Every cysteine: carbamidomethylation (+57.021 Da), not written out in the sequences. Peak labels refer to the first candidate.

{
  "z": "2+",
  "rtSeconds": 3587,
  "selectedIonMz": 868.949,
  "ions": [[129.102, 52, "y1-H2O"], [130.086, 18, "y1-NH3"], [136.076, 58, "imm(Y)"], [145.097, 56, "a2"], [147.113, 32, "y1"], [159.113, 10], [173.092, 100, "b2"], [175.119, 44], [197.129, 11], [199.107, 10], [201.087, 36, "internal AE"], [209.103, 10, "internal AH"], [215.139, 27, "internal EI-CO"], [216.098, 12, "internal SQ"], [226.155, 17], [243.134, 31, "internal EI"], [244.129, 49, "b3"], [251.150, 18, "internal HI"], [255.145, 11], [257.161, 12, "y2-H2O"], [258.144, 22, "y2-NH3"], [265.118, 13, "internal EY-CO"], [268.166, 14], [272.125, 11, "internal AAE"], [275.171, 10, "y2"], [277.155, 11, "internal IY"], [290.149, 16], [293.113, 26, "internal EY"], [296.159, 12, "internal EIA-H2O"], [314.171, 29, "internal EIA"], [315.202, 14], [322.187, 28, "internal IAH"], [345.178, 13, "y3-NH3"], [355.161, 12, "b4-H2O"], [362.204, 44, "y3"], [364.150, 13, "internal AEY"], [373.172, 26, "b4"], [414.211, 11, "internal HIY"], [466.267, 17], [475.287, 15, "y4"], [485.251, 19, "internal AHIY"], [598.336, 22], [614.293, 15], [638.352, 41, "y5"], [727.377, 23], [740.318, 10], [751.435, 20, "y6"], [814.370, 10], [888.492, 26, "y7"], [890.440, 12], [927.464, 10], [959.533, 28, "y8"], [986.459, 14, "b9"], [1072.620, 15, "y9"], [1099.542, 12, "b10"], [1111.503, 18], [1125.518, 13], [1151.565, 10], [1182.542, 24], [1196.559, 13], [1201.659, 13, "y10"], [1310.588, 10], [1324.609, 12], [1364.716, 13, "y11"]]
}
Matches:
#1 TAAEYEIAHIYISQK 99%
Calculated mass: 1735.8781 Da; Bond coverage: 13 of 14; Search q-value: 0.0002; Source protein: Lipoprotein, putative (TDE_2147, Q73KS0); Location: 80-94; Protein's organism: Treponema denticola; Observed mass: 1735.883 Da

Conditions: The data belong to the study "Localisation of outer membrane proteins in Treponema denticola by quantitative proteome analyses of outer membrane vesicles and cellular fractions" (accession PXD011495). Sampled organism(s): Treponema denticola ATCC 35405. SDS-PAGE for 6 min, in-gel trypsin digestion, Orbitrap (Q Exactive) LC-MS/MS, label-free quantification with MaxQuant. The proteins had been digested by trypsin. Spectra were acquired on Q Exactive.